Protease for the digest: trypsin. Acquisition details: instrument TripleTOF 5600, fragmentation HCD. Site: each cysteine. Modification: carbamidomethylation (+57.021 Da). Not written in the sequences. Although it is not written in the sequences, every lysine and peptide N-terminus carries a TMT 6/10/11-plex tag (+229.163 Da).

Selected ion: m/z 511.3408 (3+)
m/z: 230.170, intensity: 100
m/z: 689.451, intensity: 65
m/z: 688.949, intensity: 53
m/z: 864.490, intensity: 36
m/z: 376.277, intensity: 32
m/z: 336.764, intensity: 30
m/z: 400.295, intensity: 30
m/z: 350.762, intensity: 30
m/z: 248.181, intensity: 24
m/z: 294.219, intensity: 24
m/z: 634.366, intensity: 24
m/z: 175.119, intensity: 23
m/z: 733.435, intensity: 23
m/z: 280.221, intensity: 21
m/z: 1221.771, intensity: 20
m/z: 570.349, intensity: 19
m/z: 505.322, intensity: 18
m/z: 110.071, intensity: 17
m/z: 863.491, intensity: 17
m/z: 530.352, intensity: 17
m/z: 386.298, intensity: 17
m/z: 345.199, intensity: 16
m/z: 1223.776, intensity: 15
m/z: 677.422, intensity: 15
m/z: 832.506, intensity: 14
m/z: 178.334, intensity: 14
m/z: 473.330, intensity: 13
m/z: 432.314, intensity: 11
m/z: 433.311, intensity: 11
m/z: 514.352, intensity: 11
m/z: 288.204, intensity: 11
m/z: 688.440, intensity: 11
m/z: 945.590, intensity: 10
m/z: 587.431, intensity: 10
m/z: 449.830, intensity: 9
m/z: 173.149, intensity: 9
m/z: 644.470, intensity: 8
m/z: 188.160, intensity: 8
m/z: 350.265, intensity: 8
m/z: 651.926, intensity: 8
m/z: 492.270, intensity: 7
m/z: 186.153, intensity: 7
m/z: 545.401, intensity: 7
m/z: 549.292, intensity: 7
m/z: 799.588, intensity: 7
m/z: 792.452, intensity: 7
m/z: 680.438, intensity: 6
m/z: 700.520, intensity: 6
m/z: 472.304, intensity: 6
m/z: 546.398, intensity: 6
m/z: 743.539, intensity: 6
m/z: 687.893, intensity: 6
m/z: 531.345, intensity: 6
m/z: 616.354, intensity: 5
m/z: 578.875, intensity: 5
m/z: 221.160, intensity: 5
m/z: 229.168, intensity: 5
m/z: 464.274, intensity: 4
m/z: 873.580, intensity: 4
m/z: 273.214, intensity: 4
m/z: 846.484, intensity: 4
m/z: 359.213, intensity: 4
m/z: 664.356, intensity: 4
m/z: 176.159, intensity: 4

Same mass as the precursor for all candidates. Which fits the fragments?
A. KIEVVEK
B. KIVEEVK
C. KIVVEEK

Answer: C

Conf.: near certain
Fragment ions: 230.170 is whole tag, 294.219 is b1++, 350.762 is b2++, 376.277 is y1, 400.295 is b3++, 449.830 is b4++, 505.322 is y2, 514.352 is b5++, 578.875 is b6++, 587.431 is b1, 616.354 is y3-H2O, 634.366 is y3, 700.520 is b2, 733.435 is y4, 799.588 is b3, 832.506 is y5, 945.590 is y6